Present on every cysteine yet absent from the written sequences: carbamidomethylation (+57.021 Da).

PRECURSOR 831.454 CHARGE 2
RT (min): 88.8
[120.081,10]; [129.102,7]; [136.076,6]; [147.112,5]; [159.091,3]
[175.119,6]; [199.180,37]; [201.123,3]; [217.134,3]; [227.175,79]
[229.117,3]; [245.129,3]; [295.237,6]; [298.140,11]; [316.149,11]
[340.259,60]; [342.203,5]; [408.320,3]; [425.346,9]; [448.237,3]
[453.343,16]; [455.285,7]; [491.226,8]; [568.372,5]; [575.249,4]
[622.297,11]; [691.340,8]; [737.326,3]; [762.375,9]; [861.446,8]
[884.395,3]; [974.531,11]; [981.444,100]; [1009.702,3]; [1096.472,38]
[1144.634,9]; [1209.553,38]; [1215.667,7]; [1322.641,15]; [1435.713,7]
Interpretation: LLLILDPFDCSSLR
P(correct): 0.99
Modified residues: only the fixed ones
Theoretical neutral mass: 1660.8858 Da
Backbone bonds with an ion: 9 of 13
Protein's organism: Nasonia vitripennis
Order taken from the database: C10-L13
Explained peaks:
[120.081,10] <imm. F>; [129.102,7] <none>; [136.076,6] <none>; [147.112,5] <none>; [159.091,3] <none>
[175.119,6] <y1+>; [199.180,37] <a2+>; [201.123,3] <int SL>; [217.134,3] <int PF-CO>; [227.175,79] <b2+>
[229.117,3] <int LD>; [245.129,3] <int PF>; [295.237,6] <none>; [298.140,11] <none>; [316.149,11] <none>
[340.259,60] <b3+>; [342.203,5] <int ILD>; [408.320,3] <none>; [425.346,9] <a4+>; [448.237,3] <none>
[453.343,16] <b4+>; [455.285,7] <int LILD>; [491.226,8] <y8++>; [568.372,5] <none>; [575.249,4] <none>
[622.297,11] <y5+>; [691.340,8] <none>; [737.326,3] <y6+>; [762.375,9] <none>; [861.446,8] <none>
[884.395,3] <y7+>; [974.531,11] <none>; [981.444,100] <y8+>; [1009.702,3] <none>; [1096.472,38] <y9+>
[1144.634,9] <none>; [1209.553,38] <y10+>; [1215.667,7] <none>; [1322.641,15] <y11+>; [1435.713,7] <y12+>

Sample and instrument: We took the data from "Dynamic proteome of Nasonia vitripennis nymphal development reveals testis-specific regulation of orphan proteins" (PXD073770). This one is from Nasonia vitripennis. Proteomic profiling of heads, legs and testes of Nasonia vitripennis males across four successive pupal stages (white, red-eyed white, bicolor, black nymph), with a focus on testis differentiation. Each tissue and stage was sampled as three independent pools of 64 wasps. Protein digestion was performed with trypsin. Acquired on Q Exactive HF.